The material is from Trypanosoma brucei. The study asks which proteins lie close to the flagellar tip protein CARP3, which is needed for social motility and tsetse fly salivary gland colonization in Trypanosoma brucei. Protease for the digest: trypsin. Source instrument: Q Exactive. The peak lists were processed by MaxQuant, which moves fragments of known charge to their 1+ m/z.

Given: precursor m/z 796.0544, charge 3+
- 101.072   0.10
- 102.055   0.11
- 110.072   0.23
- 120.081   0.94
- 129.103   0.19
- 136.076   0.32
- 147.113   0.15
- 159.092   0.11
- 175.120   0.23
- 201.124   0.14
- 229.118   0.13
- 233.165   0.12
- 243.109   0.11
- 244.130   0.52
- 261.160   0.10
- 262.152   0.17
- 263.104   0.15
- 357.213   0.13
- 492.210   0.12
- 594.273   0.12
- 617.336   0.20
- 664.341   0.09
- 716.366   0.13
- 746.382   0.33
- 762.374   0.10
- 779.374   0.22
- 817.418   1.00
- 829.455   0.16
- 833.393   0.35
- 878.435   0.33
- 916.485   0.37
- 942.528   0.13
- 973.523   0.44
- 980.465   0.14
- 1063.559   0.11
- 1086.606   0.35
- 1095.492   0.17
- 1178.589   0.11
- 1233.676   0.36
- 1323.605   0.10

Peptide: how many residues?
21 amino acid residues.

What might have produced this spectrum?
DMHPLPAAFDLDFVAENQLSR
Chance of being right: 0.99

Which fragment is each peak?
y7 = 817.418, immonium F = 120.081, y8 = 916.485, b8 = 833.393, y6 = 746.382, immonium H = 110.072, y1 = 175.120, y5 = 617.336, b10 = 1095.492, y2 = 262.152, int(FD) = 263.104, int(LS) = 201.124, b9 = 980.465, int(DL) = 229.118, b5 = 594.273, int(NQ) = 243.109, y10 = 1178.589, immonium E = 102.055, y9 = 1063.559, b7 = 762.374, b12 = 1323.605, immonium Q = 101.072

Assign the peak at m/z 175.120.
Ion y1 is the peak at m/z 175.120: the last residue (R), charge 1+.

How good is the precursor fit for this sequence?
m/z calculated: 796.0547. Resulting error: -0.4 ppm.

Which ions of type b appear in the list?
b5, b7, b8, b9, b10 and b12.